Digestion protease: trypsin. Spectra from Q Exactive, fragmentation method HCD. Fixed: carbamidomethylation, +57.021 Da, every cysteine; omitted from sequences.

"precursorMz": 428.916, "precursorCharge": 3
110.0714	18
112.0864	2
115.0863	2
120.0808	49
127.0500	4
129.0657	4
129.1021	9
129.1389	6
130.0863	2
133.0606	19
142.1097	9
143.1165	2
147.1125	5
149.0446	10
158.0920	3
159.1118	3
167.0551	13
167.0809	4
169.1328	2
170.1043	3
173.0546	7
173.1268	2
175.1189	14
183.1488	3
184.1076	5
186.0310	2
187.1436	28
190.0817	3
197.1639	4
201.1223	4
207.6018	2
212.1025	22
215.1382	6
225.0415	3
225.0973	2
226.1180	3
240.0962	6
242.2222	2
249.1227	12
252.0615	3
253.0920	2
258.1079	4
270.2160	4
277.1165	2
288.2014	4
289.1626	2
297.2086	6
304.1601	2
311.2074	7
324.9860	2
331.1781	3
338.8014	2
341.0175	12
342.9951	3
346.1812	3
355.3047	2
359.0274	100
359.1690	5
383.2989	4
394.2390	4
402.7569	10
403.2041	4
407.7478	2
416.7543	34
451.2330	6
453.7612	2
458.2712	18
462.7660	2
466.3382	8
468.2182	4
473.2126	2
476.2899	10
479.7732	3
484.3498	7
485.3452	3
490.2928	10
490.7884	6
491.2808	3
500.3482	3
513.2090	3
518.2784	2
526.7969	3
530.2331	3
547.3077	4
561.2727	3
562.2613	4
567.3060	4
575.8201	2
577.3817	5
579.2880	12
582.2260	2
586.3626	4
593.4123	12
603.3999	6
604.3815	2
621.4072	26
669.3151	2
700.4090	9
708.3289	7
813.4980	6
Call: TLEQINKPSVR - 45%; or TIEQINKPSVR - 45%
Leucine and isoleucine cannot be told apart here.
Observed mass: 1283.726 Da
Explained peaks, taking the likeliest candidate: 112.0864 is immonium R-NH3; 158.0920 is y1-NH3; 175.1189 is y1; 187.1436 is a2; 215.1382 is b2; 453.7612 is b8-H2O++; 458.2712 is y4; 462.7660 is b8++; 526.7969 is y9-H2O++; 567.3060 is b5-H2O; 586.3626 is y5; 700.4090 is y6; 813.4980 is y7